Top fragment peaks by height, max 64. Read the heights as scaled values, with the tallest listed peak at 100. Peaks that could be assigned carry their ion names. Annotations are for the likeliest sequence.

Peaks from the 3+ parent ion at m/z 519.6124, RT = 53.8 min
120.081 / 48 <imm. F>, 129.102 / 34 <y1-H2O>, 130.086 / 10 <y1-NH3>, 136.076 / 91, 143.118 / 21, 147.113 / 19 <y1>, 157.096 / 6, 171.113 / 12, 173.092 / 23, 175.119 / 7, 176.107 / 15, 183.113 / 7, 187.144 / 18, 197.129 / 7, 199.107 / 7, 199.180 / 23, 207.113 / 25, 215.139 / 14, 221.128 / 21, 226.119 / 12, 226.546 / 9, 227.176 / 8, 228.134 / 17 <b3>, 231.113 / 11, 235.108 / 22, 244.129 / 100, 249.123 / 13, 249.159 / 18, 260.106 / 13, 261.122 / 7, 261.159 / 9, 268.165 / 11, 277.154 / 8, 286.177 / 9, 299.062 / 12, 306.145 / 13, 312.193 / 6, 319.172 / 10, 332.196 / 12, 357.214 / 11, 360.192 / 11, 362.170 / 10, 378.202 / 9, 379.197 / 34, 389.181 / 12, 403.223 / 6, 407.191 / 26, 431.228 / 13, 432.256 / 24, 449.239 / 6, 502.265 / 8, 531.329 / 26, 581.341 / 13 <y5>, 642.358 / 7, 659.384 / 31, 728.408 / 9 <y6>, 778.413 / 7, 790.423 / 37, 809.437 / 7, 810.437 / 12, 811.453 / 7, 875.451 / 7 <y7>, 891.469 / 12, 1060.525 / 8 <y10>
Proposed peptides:
1) AGVVGLGGAM(+15.99)FPTHVK (fairly confident, 90%)
Mods: oxidation on M10; Chemical formula: C70H113N19O19S; Calculated mass: 1555.8181 Da; Matched intensity: 15%; Cleavages seen: 6 of 15; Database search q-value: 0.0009; Source protein: Ion-translocating oxidoreductase complex subunit C (rnfC, H9U9Z4); Organism: Fervidobacterium pennivorans; Residues whose order the peaks leave open: A1-V3, V4-L6, G7-A9, P12-V15
Looks chimeric with: FTMQVISGR [z=2] - y1 175.12, b2 249.12, y3 319.17, y4 432.26, y5 531.33, y6 659.38, y7 790.42, y8 891.47

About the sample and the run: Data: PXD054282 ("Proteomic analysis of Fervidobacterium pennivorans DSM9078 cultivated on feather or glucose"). Sample source (organism): Fervidobacterium pennivorans DSM 9078. The sample: strain: DSM 9078; genome: CP003260. Peptides were generated by digestion with trypsin. The mass spectrometer was Orbitrap Exploris 480.